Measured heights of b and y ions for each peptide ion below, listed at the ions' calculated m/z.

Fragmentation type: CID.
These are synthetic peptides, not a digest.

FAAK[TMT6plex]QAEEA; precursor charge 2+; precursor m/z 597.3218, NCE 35
219.098		7 "y2"
290.150		2 "b3"
324.208		1 "b4 2+"
348.140		4 "y3"
388.237		5 "b5 2+"
419.177		5 "y4"
423.755		5 "b6 2+"
452.750		4 "y6 2+"
488.269		44 "y7 2+"
523.788		4 "y8 2+"
547.236		14 "y5"
552.798		100 "b8 2+"
647.408		19 "b4"
775.466		16 "b5"
846.503		21 "b6"
904.494		7 "y6"
975.546		22 "b7"
1046.568		1 "y8"

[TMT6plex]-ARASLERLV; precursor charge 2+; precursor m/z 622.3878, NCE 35
301.207		5 "b1"
387.271		59 "y3"
429.256		32 "b6 2+"
457.308		14 "b2"
472.288		5 "y8 2+"
507.306		100 "b7 2+"
516.314		73 "y4"
528.346		5 "b3"
563.848		27 "b8 2+"
716.430		9 "y6"
728.462		9 "b5"
787.467		36 "y7"
857.504		77 "b6"

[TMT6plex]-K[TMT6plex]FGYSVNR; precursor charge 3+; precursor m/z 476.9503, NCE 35
175.119		12 "y1"
238.135		1 "y4 2+"
289.162		1 "y2"
294.218		13 "b1 2+"
367.752		7 "b2 2+"
388.230		2 "y3"
396.263		16 "b3 2+"
521.310		57 "b5 2+"
570.845		46 "b6 2+"
587.428		2 "b1"
627.866		100 "b7 2+"
638.326		95 "y5"
695.347		10 "y6"
842.416		10 "y7"
1041.613		1 "b5"

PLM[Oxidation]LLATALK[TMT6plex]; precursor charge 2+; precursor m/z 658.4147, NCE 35
211.144		2 "b2"
358.180		13 "b3"
366.744		2 "y5 2+"
376.276		84 "y1"
423.287		2 "y6 2+"
471.264		24 "b4"
479.829		3 "y7 2+"
489.360		100 "y2"
553.346		8 "y8 2+"
560.397		42 "y3"
584.348		46 "b5"
609.888		9 "y9 2+"
661.445		1 "y4"
732.482		60 "y5"
756.432		18 "b7"
827.470		30 "b8"
845.566		17 "y6"
940.554		34 "b9"
958.650		11 "y7"
1105.685		2 "y8"
1218.769		2 "y9"

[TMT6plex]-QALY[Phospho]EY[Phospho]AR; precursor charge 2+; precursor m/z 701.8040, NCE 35
246.156		6 "y2"
358.229		83 "b1"
429.266		57 "b2"
487.675		2 "y6 2+"
489.186		38 "y3"
523.193		1 "y7 2+"
542.350		74 "b3"
618.228		14 "y4"
785.380		30 "b4"
861.258		55 "y5"
914.422		52 "b5"
974.342		51 "y6"
1045.379		100 "y7"
1157.452		29 "b6"
1228.489		35 "b7"

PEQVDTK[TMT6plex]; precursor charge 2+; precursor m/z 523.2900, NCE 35
227.103		33 "b2"
346.213		6 "y4 2+"
355.161		61 "b3"
376.276		69 "y1"
410.242		24 "y5 2+"
454.230		49 "b4"
474.764		33 "y6 2+"
477.323		84 "y2"
569.257		47 "b5"
592.350		100 "y3"
670.304		12 "b6"
691.419		71 "y4"
819.477		49 "y5"

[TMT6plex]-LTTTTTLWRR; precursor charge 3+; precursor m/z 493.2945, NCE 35
175.119		29 "y1"
259.153		4 "y3 2+"
315.695		10 "y4 2+"
331.220		5 "y2"
343.254		12 "b1"
366.219		11 "y5 2+"
416.743		35 "y6 2+"
444.302		10 "b2"
467.267		9 "y7 2+"
517.299		21 "y3"
545.350		16 "b3"
568.315		15 "y9 2+"
630.383		16 "y4"
646.397		20 "b4"
652.382		100 "b9 2+"
731.431		6 "y5"
747.445		10 "b5"
832.479		3 "y6"
848.493		10 "b6"
961.577		7 "b7"
1147.656		3 "b8"

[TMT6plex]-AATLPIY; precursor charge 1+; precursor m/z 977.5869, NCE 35
295.165		1 "y2"
301.207		6 "b1"
372.244		16 "b2"
473.292		42 "b3"
586.376		100 "b4"
677.387		2 "y6"
683.429		7 "b5"
796.513		57 "b6"

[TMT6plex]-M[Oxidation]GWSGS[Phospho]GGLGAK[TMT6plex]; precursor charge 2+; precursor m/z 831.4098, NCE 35
376.276		87 "y1"
377.206		23 "b1"
434.227		4 "b2"
447.313		13 "y2"
449.733		3 "y7 2+"
504.334		29 "y3"
521.760		3 "y9 2+"
614.800		5 "y10 2+"
617.418		19 "y4"
620.306		17 "b3"
674.440		19 "y5"
707.338		22 "b4"
731.461		100 "y6"
764.360		34 "b5"
898.460		10 "y7"
931.358		14 "b6"
955.481		9 "y8"
988.380		4 "b7"
1042.513		9 "y9"
1045.401		11 "b8"
1158.485		14 "b9"
1215.507		4 "b10"
1228.593		5 "y10"
1285.614		26 "y11"
1286.544		26 "b11"

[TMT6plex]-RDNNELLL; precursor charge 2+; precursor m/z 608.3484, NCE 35
245.186		4 "y2"
358.270		3 "y3"
365.196		7 "b4 2+"
386.271		2 "b1"
429.717		64 "b5 2+"
486.259		77 "b6 2+"
487.313		31 "y4"
501.298		12 "b2"
542.801		100 "b7 2+"
615.341		1 "b3"
715.398		1 "y6"
729.384		2 "b4"
858.427		8 "b5"
971.511		17 "b6"
1084.595		3 "b7"

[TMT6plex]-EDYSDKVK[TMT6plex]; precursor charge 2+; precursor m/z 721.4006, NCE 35
359.213		18 "b1"
359.737		3 "y4 2+"
376.276		51 "y1"
403.253		4 "y5 2+"
474.240		54 "b2"
475.344		25 "y2"
484.232		1 "b6 2+"
484.784		2 "y6 2+"
533.766		15 "b7 2+"
542.298		5 "y7 2+"
603.439		100 "y3"
637.303		21 "b3"
805.498		10 "y5"
839.362		92 "b5"
967.457		20 "b6"
968.561		50 "y6"
1066.525		18 "b7"
1083.588		15 "y7"

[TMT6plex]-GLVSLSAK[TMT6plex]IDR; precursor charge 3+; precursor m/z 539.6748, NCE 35
175.119		19 "y1"
287.192		3 "b1"
400.276		6 "b2"
416.266		3 "y5 2+"
459.782		5 "y6 2+"
499.344		6 "b3"
516.324		5 "y7 2+"
586.376		8 "b4"
607.897		23 "b8 2+"
609.374		8 "y9 2+"
665.916		5 "y10 2+"
699.460		3 "b5"
721.953		100 "b10 2+"
786.492		2 "b6"

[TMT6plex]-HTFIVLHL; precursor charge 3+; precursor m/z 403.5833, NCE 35
132.102		6 "y1"
184.118		4 "b1 2+"
234.642		15 "b2 2+"
241.160		3 "y4 2+"
269.161		15 "y2"
297.702		10 "y5 2+"
308.176		39 "b3 2+"
364.718		82 "b4 2+"
367.229		43 "b1"
371.237		6 "y6 2+"
382.245		21 "y3"
414.252		31 "b5 2+"
421.760		6 "y7 2+"
468.277		25 "b2"
470.795		21 "b6 2+"
481.313		58 "y4"
539.324		30 "b7 2+"
594.397		100 "y5"
615.345		24 "b3"
728.429		4 "b4"
741.466		9 "y6"
827.498		6 "b5"
940.582		6 "b6"